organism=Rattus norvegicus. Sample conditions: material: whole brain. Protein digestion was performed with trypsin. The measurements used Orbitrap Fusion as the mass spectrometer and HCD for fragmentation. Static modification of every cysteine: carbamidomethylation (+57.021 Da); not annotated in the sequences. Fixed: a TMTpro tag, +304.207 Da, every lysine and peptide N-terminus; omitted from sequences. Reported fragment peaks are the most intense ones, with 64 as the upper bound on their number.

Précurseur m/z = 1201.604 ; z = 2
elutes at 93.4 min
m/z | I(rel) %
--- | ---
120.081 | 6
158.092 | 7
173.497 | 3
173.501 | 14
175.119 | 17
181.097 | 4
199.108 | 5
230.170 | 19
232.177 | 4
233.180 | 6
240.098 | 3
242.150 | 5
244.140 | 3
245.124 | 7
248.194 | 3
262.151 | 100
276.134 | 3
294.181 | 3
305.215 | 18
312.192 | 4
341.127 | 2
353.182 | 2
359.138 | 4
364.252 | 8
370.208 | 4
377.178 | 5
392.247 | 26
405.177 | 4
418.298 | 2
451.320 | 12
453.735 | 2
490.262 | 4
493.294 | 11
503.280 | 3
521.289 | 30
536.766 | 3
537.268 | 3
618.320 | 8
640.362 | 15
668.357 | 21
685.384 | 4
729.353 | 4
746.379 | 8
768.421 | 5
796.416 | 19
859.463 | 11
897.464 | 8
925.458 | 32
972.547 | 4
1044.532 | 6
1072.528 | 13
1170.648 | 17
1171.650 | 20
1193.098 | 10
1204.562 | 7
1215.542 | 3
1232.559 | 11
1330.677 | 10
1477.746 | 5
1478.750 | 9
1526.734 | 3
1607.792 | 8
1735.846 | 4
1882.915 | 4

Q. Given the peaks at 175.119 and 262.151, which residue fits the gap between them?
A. gap=87.032; residue=serine (S); residue mass=87.032

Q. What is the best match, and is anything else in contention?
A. SEFQEFCPTILQQLDSR
Probability correct: 0.99

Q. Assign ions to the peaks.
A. [(262.151, "y2"), (925.458, "b5"), (521.289, "b2"), (392.247, "b1"), (668.357, "b3"), (1171.650, "y10 13C"), (796.416, "b4"), (305.215, "cleaved tag"), (1170.648, "y10"), (175.119, "y1"), (640.362, "a3"), (1072.528, "b6"), (859.463, "y7"), (1232.559, "b7"), (493.294, "a2"), (1330.677, "y11"), (1193.098, "precursor-17^2"), (364.252, "a1"), (618.320, "y5"), (897.464, "a5"), (746.379, "y6"), (245.124, "y2-17"), (158.092, "y1-17"), (1204.562, "a7"), (120.081, "Imm-F"), (1044.532, "a6"), (377.178, "y3"), (242.150, "int(LQ)"), (1477.746, "y12"), (199.108, "int(PT)"), (768.421, "a4"), (405.177, "int(EFQ)"), (312.192, "int(PTI)"), (972.547, "y8"), (370.208, "int(LQQ)"), (490.262, "y4"), (359.138, "int(CPT)"), (181.097, "int(PT-18)"), (729.353, "y6-17"), (276.134, "int(FQ)"), (294.181, "int(PTI-18)"), (244.140, "y2-18"), (503.280, "b2-18"), (1215.542, "b7-17"), (341.127, "int(CPT-18)")]

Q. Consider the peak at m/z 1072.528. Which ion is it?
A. That's b6 at m/z 1072.528, in other words the first 6 residues (SEFQEF), charge 1+.

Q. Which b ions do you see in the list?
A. b1, b2, b3, b4, b5, b6 and b7.